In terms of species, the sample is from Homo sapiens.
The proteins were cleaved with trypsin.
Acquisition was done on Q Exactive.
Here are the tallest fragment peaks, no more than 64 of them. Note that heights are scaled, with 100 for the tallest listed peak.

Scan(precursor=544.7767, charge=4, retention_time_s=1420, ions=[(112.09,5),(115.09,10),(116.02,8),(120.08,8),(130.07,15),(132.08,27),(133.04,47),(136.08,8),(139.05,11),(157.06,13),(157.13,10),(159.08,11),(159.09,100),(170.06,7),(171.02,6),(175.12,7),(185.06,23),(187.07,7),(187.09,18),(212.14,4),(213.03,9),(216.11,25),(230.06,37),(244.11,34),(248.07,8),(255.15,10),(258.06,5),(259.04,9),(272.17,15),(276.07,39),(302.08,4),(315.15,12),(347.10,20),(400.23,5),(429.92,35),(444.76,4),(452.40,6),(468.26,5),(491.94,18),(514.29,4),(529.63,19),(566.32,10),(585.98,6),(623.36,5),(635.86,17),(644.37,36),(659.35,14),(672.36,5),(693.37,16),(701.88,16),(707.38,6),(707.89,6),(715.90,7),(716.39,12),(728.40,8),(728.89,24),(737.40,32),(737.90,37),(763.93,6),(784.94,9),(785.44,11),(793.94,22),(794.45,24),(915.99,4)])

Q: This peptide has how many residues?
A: The peptide is 19 residues long.

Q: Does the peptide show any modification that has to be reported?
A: Yes, specifically carbamidomethylation on C1.

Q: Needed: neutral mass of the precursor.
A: It is 2175.078 Da, since (m/z − 1.00728) × 4 gives that value.

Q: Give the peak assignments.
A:
immonium R-NH3 112.09
a1 133.04
immonium Y 136.08
internal DA-CO 159.08
immonium W 159.09
y1 175.12
internal DA 187.07
internal GW-CO 216.11
internal GW 244.11
a2 248.07
y2-NH3 255.15
b2-H2O 258.06
y2 272.17
b2 276.07
internal AGW 315.15
b3 347.10
internal GSVR 400.23
y11+++ 429.92
y7++ 444.76
y12+++ 468.26
y13+++ 491.94
y8-NH3++ 514.29
y14+++ 529.63
y11-NH3++ 635.86
y11++ 644.37
y12-NH3++ 693.37
y12++ 701.88
y13-H2O++ 728.40
y13-NH3++ 728.89
y13++ 737.40
y13++ 13C 737.90
y14-H2O++ 784.94
y14-NH3++ 785.44
y14++ 793.94
y14++ 13C 794.45

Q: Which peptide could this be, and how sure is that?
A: C[Carbamidomethyl]DAGWLADGSVRYPISRPR
Chance of being right: 99%
Runners-up: none

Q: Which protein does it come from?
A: Hyaluronan and proteoglycan link protein 1 (HAPLN1, P10915), residues 304 to 322.

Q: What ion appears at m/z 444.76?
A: The m/z 444.76 peak is y7++, meaning the last 7 residues (YPISRPR), charge 2+.

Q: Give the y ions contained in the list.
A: y1, y2, y7, y11, y12, y13 and y14.